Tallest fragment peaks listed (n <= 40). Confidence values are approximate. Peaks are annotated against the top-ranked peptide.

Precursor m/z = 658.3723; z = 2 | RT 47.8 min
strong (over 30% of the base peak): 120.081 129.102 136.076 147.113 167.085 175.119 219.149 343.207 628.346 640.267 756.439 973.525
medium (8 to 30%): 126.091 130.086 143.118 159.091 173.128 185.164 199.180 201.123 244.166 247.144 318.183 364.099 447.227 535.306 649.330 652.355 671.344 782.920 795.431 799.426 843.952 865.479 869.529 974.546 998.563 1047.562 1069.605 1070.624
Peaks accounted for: 175.119 -> y1 +R, 343.207 -> y3 +PA, 628.346 -> y6 +GLD, 756.439 -> y7 +K, 869.529 -> y8 +L, 998.563 -> y9 +E, 1069.605 -> y10 +A, 535.306 -> y10++, 247.144 -> b2 +FV, 318.183 -> b3 +A, 447.227 -> b4 +E, 973.525 -> b9, 219.149 -> a2, 120.081 -> immonium F
Candidate: FVAELKGLDPAR
Confidence: 99%
Mods: none
Elemental formula: C60H98N16O17
Calculated mass: 1314.7296 Da
Intensity explained: 43%
Protein: Malate dehydrogenase, mitochondrial (MDH2, P40926)
Position in protein: 180-191

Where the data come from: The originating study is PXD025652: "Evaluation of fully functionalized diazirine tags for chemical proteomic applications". This sample is of Homo sapiens origin. The proteins were cleaved with trypsin. Note that the data were acquired on Orbitrap Fusion Lumos with HCD fragmentation.